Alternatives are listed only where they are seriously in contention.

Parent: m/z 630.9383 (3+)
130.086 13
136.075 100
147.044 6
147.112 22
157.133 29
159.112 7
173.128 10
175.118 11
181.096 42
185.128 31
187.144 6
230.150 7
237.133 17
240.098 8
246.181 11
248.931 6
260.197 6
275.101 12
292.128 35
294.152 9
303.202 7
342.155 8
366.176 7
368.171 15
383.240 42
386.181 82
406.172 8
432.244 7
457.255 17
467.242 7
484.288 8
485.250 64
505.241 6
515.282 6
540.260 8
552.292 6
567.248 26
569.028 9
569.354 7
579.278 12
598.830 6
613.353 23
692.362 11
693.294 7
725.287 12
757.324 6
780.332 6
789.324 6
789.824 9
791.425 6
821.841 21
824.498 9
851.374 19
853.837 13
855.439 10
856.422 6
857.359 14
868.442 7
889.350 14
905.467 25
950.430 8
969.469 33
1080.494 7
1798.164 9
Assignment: LAEQAERYDDMATCM[Oxidation]K
Certainty: tentative, 55%
Also possible: LAEQAERYDDM[Oxidation]ATCMK, doubtful, 35%
From protein: 14-3-3 protein theta (YWHAQ, P27348) | Position in protein: 12-27
Peak labels under the best match:
147.112 → y1
294.152 → y2
725.287 → y12²⁺
789.324 → y13²⁺
853.837 → y14²⁺
889.350 → y15²⁺
185.128 → b2
130.086 → y1-NH3
230.150 → y2-CH4SO
505.241 → y5-CH4SO
693.294 → y12-CH4SO²⁺
757.324 → y13-CH4SO²⁺
780.332 → y13-H2O²⁺
821.841 → y14-CH4SO²⁺
857.359 → y15-CH4SO²⁺
157.133 → a2
136.075 → imm(Y)
789.824 → y13²⁺+i
Probably mixed in: YQNYIM[Oxidation]EGVK [z=2] - y2 246.181, b2 292.128, y3 303.202, b3 406.172, y4 432.244, y5 579.278, y6 692.362, y8 969.469

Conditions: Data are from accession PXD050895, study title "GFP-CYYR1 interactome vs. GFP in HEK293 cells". Sample organism: Homo sapiens. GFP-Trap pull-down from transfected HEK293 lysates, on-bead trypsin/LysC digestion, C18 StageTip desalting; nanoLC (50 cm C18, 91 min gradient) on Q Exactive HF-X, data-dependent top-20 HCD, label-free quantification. Sample conditions: strain: HEK293; material: cell lysate; extract: GFP-Trap affinity pull-down. Digestion of the proteins employed trypsin. Which instrument and fragmentation? Q Exactive HF-X and HCD.